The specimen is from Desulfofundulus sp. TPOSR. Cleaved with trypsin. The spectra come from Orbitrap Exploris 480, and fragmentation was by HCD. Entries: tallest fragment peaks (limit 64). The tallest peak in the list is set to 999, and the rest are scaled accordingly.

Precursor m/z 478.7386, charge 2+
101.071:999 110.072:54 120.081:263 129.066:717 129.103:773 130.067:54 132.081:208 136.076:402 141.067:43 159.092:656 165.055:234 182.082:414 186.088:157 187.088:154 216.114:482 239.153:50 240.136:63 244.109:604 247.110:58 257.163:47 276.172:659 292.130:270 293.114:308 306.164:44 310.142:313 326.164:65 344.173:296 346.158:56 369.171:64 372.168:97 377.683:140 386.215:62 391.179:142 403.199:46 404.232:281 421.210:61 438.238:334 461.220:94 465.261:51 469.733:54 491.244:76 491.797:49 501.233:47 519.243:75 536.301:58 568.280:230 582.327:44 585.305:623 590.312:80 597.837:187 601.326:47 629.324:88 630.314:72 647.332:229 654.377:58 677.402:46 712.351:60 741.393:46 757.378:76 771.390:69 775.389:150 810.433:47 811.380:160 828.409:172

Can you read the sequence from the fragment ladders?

Precursor neutral mass is 955.463 Da (m/z 478.7386, charge state 2+).

Reading the y ions from the C-terminus, with water plus a proton (19.018) as the start:
y1 182.082: +163.064 = Y
y2 310.142: +128.060 = Q
y3 438.238: +128.096 = K
y4 585.305: +147.067 = F
y5 771.390: +186.085 = W
y6 828.409: +57.019 = G
MH+ minus the last y ion: 128.06 = tentatively Q, or A + G, order unknown

b-ion series, N-terminus onward, starting at 1.007 (a proton):
b? 129.066: +128.059 = tentatively Q, or A + G, order unknown
b? 186.088: +57.022 = G
b? 372.168: +186.080 = W
b? 519.243: +147.075 = F
b? 647.332: +128.089 = K
b? 775.389: +128.057 = Q
Taking water and the last b ion from MH+ leaves 163.07 = Y

The steps fix [128.059 Da]GWFKQY, where a mass stands for residues that they leave open.

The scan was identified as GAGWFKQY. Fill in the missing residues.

128.059 = GA (calculated 128.059)
Its calculated mass is 955.455 Da, and the precursor gives 955.463.

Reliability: very high
Fragment matches: a_2 101.071, immonium F 120.081, b_2 129.066, immonium Y 136.076, immonium W 159.092, y_1 182.082, b_3 186.088, int(GW-CO) 216.114, int(GW) 244.109, int(KQ) 257.163, int(FK) 276.172, y_2-H2O 292.130, y_2-NH3 293.114, y_2 310.142, a_4 344.173, b_4 372.168, y_5-NH3++ 377.683, int(GWF) 391.179, int(FKQ) 404.232, y_3-NH3 421.210, y_3 438.238, prec-H2O++ 469.733, a_5 491.244, b_5-H2O 501.233, b_5 519.243, y_4-NH3 568.280, y_4 585.305, int(WFKQ) 590.312, b_6-H2O 629.324, b_6-NH3 630.314, b_6 647.332, b_7-H2O 757.378, y_5 771.390, b_7 775.389, y_6-NH3 811.380, y_6 828.409